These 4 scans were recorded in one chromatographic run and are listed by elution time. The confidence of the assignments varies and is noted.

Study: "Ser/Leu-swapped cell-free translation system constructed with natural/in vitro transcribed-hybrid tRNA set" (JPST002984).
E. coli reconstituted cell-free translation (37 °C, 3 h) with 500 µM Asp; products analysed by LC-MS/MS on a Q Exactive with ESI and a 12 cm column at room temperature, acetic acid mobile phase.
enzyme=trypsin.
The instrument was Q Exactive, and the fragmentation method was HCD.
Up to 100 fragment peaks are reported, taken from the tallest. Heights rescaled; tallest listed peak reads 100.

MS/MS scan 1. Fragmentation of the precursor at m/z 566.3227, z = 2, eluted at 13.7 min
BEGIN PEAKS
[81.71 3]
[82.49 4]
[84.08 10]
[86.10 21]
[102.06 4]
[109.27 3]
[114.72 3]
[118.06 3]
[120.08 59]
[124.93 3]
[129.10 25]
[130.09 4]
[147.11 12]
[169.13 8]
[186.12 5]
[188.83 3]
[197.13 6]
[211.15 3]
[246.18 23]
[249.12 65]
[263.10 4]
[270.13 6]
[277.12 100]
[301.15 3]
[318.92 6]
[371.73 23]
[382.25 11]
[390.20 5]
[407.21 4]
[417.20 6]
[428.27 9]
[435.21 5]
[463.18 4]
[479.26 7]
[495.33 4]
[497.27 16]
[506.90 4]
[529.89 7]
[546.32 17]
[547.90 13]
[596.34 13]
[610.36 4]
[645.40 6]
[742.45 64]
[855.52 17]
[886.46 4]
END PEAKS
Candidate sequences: unknown

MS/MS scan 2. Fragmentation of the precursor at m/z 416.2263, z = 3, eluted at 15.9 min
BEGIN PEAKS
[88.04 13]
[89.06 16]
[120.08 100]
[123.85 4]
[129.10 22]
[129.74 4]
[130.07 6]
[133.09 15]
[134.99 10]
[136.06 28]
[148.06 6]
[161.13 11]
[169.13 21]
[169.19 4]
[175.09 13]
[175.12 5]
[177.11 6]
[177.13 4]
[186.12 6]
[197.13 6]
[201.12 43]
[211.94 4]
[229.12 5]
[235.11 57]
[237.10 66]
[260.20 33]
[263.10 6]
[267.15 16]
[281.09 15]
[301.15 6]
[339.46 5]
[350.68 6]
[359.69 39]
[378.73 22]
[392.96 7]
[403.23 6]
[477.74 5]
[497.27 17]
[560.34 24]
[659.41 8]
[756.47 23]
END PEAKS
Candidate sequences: unknown

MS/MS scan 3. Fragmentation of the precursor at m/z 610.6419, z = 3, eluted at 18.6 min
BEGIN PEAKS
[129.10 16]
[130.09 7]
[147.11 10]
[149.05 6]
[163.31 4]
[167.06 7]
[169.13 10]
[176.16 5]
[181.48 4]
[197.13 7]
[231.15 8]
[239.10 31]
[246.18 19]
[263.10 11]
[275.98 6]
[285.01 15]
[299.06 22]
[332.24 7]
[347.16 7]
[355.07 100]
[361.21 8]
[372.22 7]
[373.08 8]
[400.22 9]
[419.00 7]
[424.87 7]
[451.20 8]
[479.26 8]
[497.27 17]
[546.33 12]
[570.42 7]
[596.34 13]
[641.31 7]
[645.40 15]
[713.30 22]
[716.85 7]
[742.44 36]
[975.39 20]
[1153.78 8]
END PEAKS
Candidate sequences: {"[Formyl]-M[Oxidation]KFDFDFLPVGKDVK": "85%", "anything else": "15%"}
Mods: formylation on the N-terminus and oxidation on M1 | Bond coverage: 9 of 14 | Order not shown by the fragments: M1-F3, D4-F5, D6-F7, G11-K12
Assignments:
129.10: y1-18
130.09: y1-17
147.11: y1
246.18: y2
361.21: y3
400.22: int(VGKD)
451.20: b3
497.27: int(PVGKD)
546.33: y5
596.34: int(PVGKDV)
645.40: y6
713.30: b5
742.44: y7
975.39: b7

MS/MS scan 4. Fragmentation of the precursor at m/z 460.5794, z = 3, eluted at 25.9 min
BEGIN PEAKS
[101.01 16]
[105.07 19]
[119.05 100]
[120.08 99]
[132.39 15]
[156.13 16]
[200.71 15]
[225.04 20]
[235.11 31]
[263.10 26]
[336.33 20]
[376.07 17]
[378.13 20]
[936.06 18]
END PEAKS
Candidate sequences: no reliable match